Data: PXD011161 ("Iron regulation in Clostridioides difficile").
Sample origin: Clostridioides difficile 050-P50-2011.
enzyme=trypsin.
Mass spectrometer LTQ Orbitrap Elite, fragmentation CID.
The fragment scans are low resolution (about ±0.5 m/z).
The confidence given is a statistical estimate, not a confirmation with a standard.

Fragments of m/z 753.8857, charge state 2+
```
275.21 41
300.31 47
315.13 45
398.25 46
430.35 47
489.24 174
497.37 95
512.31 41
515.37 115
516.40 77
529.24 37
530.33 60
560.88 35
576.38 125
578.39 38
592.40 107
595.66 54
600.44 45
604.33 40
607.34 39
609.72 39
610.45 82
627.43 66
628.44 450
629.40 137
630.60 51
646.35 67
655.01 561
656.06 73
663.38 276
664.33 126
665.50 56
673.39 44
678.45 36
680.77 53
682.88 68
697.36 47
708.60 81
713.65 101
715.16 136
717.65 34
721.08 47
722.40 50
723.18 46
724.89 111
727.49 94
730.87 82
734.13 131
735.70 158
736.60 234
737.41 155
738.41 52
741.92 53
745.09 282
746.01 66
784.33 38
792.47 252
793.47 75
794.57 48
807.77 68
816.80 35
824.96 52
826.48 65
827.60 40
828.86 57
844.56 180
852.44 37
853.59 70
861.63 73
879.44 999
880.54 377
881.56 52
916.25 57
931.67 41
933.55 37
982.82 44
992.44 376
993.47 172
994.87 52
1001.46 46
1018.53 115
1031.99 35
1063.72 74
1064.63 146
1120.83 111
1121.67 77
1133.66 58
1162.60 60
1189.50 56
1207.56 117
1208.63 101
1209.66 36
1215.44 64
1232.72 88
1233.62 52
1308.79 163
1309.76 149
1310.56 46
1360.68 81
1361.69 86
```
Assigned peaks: 275.21 y2+ +QK, 489.24 y4+ +DV, 576.38 y5+ +S, 663.38 y6+ +S, 792.47 y7+ +E, 879.44 y8+ +S, 992.44 y9+ +I, 1063.72 y10+ +A, 1120.83 y11+ +G, 1207.56 y12+ +S, 1308.79 y13+ +T, 655.01 y13++, 300.31 b3+ +VVT, 515.37 b6+ +SGA, 628.44 b7+ +I, 844.56 b9+ +SE, 931.67 b10+ +S, 1018.53 b11+ +S, 1133.66 b12+ +D, 1232.72 b13+ +V, 1360.68 b14+ +Q, 497.37 b6-H2O+, 610.45 b7-H2O+, 697.36 b8-H2O+, 826.48 b9-H2O+, 745.09 prec-H2O++, 629.40 b7+ 13C, 664.33 y6+ 13C, 793.47 y7+ 13C, 827.60 b9-H2O+ 13C, 880.54 y8+ 13C, 993.47 y9+ 13C, 1121.67 y11+ 13C, 1208.63 y12+ 13C, 1233.62 b13+ 13C, 1309.76 y13+ 13C, 1361.69 b14+ 13C
Suggested sequence: VVTSGAISESSDVQK, 99%
Modified residues: none; Chemical formula: C62H107N17O26; Matched intensity: 61%; Precursor neutral mass: 1505.757 Da